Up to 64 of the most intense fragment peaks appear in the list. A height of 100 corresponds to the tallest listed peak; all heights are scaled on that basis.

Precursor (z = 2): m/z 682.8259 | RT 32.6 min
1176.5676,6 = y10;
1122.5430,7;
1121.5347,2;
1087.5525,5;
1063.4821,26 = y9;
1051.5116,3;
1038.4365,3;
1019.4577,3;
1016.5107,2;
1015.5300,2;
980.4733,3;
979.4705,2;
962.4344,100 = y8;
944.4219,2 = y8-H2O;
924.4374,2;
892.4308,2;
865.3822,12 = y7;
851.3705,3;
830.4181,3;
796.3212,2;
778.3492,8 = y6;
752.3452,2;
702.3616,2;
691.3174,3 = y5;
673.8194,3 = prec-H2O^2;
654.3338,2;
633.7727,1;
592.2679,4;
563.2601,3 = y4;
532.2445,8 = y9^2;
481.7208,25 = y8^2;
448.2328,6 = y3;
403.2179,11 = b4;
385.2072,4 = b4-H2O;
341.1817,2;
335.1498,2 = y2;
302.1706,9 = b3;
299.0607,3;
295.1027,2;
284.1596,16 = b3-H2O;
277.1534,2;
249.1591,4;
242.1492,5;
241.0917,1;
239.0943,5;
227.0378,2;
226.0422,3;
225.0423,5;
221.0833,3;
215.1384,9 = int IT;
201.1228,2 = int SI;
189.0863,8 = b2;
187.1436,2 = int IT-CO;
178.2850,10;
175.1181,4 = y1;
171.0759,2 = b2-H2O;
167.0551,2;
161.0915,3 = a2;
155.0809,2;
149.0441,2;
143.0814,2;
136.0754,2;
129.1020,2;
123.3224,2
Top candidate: TSITPSSQDIC[Carbamidomethyl]R - 0.99
Chemical formula: C54H93N17O22S; Monoisotopic mass: 1363.6402 Da; Error: -2.1 ppm; Intensity explained: 71%; Source protein: E3 ubiquitin-protein ligase MARCHF8 (MARCHF8, Q5T0T0); Measured neutral mass: 1363.637 Da; Residues the ladder does not order: T1-S2

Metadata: The sample derives from Homo sapiens. The study asks how the lysosomal protein TMEM55B coordinates cellular responses to oxidative stress. GFP-tagged TMEM55B (wild type or the PPXY-motif mutant P66A) was immunoprecipitated from U2OS cells treated with or without sodium arsenite, and the interactors and ubiquitination sites of TMEM55B were identified by mass spectrometry. Experimental condition: strain: U2OS; material: cells; genotype: overexpression of TMEM55B-GFP; extract: GFP immunoprecipitation, gel bands. The proteins had been digested by trypsin. Fragmentation was carried out by HCD, with Orbitrap Fusion Lumos as the instrument.